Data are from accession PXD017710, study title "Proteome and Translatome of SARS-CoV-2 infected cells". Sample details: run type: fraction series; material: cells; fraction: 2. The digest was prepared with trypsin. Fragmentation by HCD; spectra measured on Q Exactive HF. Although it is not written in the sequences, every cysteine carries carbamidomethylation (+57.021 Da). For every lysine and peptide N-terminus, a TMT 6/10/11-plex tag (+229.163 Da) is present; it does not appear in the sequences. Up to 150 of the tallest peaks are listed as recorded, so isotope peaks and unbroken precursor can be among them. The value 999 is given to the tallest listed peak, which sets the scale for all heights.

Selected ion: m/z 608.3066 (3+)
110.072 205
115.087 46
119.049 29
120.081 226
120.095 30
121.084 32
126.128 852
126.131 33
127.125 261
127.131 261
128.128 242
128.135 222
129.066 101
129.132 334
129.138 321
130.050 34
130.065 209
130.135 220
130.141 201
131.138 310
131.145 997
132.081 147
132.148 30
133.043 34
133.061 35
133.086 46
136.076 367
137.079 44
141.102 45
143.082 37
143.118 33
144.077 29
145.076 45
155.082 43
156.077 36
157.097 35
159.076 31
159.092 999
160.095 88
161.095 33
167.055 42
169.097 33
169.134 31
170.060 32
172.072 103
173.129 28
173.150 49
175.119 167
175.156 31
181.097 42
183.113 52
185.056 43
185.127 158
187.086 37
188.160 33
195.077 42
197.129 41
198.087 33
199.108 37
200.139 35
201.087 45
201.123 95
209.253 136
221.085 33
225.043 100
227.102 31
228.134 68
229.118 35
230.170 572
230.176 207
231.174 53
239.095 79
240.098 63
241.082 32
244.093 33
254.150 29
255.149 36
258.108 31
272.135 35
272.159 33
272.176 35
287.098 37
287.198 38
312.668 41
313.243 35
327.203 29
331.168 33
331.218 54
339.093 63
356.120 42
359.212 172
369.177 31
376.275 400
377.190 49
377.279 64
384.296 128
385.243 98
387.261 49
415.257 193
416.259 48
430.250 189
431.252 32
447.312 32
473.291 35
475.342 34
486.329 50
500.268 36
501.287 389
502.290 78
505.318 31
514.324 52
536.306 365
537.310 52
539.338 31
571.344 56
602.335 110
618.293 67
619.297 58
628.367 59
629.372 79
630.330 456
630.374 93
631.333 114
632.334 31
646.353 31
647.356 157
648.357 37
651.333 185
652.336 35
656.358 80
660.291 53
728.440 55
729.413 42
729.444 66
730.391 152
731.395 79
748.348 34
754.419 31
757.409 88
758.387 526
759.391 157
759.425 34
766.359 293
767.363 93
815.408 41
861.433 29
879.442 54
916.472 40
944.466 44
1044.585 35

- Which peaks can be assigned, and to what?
  m/z 126.128: tag reporter
m/z 126.131: tag reporter
m/z 127.125: tag reporter
m/z 127.131: tag reporter
m/z 128.128: tag reporter
m/z 128.135: tag reporter
m/z 129.132: tag reporter
m/z 129.138: tag reporter
m/z 130.135: tag reporter
m/z 130.141: tag reporter
m/z 131.138: tag reporter
m/z 131.145: tag reporter
m/z 132.148: tag reporter iso1
m/z 133.043: imm(C(cam))
m/z 159.092: imm(W)
m/z 160.095: imm(W) iso1
m/z 230.170: intact tag
m/z 231.174: intact tag iso1
m/z 331.218: a1+
m/z 359.212: b1+
m/z 376.275: y1+
m/z 377.279: y1+ iso1
m/z 430.250: b2+
m/z 431.252: b2+ iso1
m/z 473.291: a3+
m/z 501.287: b3+
m/z 502.290: b3+ iso1
m/z 536.306: y2+
m/z 537.310: y2+ iso1
m/z 602.335: a4+
m/z 630.330: b4+
m/z 631.333: b4+ iso1
m/z 632.334: b4+ iso2
m/z 651.333: y3+
m/z 652.336: y3+ iso1
m/z 730.391: a5+
m/z 731.395: a5+ iso1
m/z 748.348: y4-H2O+
m/z 758.387: b5+
m/z 759.391: b5+ iso1
m/z 766.359: y4+
m/z 767.363: y4+ iso1
m/z 861.433: y5-H2O+
m/z 879.442: y5+
m/z 916.472: a6+
m/z 944.466: b6+

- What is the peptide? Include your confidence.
  * EAAEQWLDDCK	very high

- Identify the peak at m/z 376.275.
  mz=376.275; ion=y1+; description=the last residue (K), charge 1+

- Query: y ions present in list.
  y1, y2, y3, y4 and y5.

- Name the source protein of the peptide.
  Protein furry homolog-like (FRYL, O94915), residues 2794 to 2804.